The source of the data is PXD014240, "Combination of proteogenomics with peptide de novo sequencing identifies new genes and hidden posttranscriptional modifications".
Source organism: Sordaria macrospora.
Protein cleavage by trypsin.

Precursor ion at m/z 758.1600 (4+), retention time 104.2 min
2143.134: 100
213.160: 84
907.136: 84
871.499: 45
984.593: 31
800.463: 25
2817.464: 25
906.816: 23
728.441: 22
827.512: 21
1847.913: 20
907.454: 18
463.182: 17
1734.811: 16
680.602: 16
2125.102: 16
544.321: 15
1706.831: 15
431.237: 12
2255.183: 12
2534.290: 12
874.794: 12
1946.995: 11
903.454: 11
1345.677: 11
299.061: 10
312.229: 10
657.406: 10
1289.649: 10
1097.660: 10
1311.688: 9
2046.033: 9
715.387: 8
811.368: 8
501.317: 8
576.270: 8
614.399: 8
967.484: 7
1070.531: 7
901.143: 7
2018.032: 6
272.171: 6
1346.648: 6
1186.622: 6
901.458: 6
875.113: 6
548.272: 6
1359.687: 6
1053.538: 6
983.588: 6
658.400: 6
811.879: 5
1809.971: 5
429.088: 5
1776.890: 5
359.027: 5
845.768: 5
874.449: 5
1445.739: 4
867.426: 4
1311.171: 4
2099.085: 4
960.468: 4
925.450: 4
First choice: no confident match
Neutral mass: 3028.611 Da